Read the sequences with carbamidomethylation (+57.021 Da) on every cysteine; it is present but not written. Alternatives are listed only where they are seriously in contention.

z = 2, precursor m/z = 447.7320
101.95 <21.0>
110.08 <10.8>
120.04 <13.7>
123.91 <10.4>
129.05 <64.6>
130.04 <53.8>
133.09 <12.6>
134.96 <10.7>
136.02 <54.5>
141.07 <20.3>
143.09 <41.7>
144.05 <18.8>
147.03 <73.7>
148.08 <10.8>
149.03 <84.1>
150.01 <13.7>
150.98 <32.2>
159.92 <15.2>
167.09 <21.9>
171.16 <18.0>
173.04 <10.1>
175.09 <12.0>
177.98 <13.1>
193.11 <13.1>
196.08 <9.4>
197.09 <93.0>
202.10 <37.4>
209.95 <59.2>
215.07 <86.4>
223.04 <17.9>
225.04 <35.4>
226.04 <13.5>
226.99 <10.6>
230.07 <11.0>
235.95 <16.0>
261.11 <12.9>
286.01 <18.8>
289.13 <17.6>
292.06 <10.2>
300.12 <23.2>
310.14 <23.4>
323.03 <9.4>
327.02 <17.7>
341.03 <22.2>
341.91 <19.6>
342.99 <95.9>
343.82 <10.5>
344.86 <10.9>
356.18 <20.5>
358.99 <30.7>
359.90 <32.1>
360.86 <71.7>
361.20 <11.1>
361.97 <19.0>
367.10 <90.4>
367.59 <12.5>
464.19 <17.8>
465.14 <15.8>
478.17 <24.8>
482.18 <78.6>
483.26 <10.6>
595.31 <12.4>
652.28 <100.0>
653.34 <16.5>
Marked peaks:
  147.03 y1 +K
  310.14 y2 +Y
  367.10 y3 +G
  482.18 y4 +D
  595.31 y5 +L
  652.28 y6 +G
  300.12 b3 +ELG
  129.05 y1-H2O
  464.19 y4-H2O
  225.04 b2-H2O
  101.95 a1
  215.07 a2
  136.02 imm. Y
  483.26 y4 iso1
  653.34 y6 iso1
Assignment: ELGLDGYK, 0.99
PTMs: none
Bonds covered: 6 of 7
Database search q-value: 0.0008
Order not fixed by the main ion series: E1-L2

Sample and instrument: The digestion used trypsin. Fragmentation was done with HCD. Fragment masses are of low resolution, good to about 0.5 m/z.